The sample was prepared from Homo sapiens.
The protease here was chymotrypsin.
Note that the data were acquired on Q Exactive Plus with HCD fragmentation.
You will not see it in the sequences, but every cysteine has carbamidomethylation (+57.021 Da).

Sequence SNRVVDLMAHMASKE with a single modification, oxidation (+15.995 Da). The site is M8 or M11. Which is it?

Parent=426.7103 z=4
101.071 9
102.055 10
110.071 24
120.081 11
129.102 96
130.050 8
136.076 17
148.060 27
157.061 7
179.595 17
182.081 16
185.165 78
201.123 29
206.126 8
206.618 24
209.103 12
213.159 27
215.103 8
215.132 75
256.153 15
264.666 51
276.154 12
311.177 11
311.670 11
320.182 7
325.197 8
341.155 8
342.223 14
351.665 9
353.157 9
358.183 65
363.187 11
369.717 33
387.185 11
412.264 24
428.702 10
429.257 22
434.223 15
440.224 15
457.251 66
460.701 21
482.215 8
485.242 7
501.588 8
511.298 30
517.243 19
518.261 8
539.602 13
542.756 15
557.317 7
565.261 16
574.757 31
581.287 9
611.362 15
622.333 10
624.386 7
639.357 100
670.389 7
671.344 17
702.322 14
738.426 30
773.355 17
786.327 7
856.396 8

The modification is placed on M8, which gives SNRVVDLM[Oxidation]AHMASKE. Looking at y5 at 565.261, y6 at 702.322 and y7 at 773.355, the match is with M8, not with M11.

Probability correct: 99%
Fragment assignments:
y1 +E: 148.060
y2 +K: 276.154
y3 +S: 363.187
y4 +A: 434.223
y5 +M: 565.261
y6 +H: 702.322
y6^2+: 351.665
y7 +A: 773.355
y7^2+: 387.185
y8^2+ +M[Oxidation]: 460.701
y9^2+ +L: 517.243
y10^2+ +D: 574.757
y13^3+ +RVV: 501.588
y14^3+ +N: 539.602
b3 +SNR: 358.183
b3^2+: 179.595
b4 +V: 457.251
b6 +VD: 671.344
y1-H2O: 130.050
y4-NH3^2+: 209.103
y8-CH4SO: 856.396
y8-CH4SO^2+: 428.702
y9-CH4SO^2+: 485.242
y10-CH4SO^2+: 542.756
b3-NH3: 341.155
b4-NH3: 440.224
a4: 429.257
imm. E: 102.055
imm. H: 110.071